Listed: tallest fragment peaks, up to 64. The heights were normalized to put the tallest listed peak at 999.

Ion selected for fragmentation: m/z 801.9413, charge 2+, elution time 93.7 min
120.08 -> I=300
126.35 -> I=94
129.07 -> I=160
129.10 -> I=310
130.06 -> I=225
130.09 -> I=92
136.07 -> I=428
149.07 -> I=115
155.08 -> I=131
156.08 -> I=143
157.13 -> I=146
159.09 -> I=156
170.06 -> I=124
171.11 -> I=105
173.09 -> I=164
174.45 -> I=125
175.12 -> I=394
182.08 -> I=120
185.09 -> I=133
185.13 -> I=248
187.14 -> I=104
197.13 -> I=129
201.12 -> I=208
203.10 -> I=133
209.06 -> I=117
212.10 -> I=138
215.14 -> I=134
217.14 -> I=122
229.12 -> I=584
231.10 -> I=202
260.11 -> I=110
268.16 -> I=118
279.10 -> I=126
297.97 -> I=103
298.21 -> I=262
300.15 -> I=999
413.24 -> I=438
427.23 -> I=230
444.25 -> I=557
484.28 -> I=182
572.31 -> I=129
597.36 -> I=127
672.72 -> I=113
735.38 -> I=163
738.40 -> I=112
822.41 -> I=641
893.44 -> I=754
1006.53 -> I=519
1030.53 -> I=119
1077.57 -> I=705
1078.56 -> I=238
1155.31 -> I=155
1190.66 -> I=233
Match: DLALLALASYQPATR
Certainty: very high, 99%
Not ruled out: none
Modified residues: none | Molecular formula: C72H119N19O22 | Backbone bonds with an ion: 11 of 14 | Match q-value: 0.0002 | Taxon: Nitrospira moscoviensis | Neutral mass: 1601.868 Da | Residues whose order the peaks leave open: D1-L2, P12-T14
Marked peaks: imm(Y) (136.07), int AT-H2O (155.08), int LA-CO (157.13), int AT (173.09), y1 (175.12), int LA (185.13), a2 (201.12), b2 (229.12), int LAL (298.21), b3 (300.15), b4 (413.24), y4-NH3 (427.23), y4 (444.25), y5 (572.31), b6 (597.36), y6 (735.38), y7 (822.41), y8 (893.44), y9 (1006.53), y10 (1077.57), y11 (1190.66)

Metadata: organism=Nitrospira moscoviensis. Experimental condition: run type: fraction series; strain: M-1; genome: NZ_CP011801.1; material: cells; medium: NOB mineral salts medium with nitrite; setting: membrane bioreactor, steady state; extract: soluble protein fraction, high pH reversed-phase fractionated; fraction: high pH fraction 7. Protease: trypsin. Instrument | Q Exactive.